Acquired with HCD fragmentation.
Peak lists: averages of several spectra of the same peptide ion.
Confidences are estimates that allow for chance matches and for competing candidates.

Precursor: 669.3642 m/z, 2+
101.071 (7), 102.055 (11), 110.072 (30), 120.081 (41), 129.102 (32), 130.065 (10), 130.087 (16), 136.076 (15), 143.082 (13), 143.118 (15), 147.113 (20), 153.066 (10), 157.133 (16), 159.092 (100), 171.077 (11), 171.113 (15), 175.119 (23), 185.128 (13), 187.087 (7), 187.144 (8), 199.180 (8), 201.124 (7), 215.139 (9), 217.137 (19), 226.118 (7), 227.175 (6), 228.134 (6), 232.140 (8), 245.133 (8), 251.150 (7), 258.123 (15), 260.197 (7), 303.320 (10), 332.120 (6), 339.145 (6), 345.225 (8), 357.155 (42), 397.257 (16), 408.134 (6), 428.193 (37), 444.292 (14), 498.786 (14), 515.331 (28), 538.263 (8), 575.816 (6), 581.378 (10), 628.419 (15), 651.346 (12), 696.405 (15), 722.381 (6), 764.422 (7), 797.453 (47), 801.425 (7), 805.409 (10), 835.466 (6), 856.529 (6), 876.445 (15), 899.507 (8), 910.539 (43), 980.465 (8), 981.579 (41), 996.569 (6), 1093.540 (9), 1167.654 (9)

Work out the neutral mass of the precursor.
With 1.00728 as the proton mass, (m/z − 1.00728) × 2 = 1336.714 Da.

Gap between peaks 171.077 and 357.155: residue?
The gap is 186.078, which matches tryptophan (W), residue mass 186.079.

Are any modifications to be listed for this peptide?
Yes, it is modified: acetylation on the N-terminus.

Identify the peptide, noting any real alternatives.
[Acetyl]-GAWALTDALHIK
Assignment confidence: confident

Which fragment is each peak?
147.113: y1 | 260.197: y2 | 397.257: y3 | 581.378: y5 | 696.405: y6 | 797.453: y7 | 910.539: y8 | 981.579: y9 | 1167.654: y10 | 171.077: b2 | 357.155: b3 | 428.193: b4 | 129.102: y1-H2O | 130.087: y1-NH3 | 575.816: y10-NH3 2+ | 153.066: b2-H2O | 339.145: b3-H2O | 143.082: a2 | 157.133: AL-CO internal | 185.128: AL internal | 187.144: LT-CO internal | 215.139: LT internal | 251.150: LH internal | 258.123: AW internal | 110.072: imm H | 159.092: imm W

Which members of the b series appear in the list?
b2, b3 and b4.

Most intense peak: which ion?
The m/z 159.092 peak is imm W, meaning the immonium ion of tryptophan.

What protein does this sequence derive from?
Lactaldehyde reductase (fucO, P0A9S1), residues 208 to 219.

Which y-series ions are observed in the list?
y1, y2, y3, y5, y6, y7, y8, y9 and y10.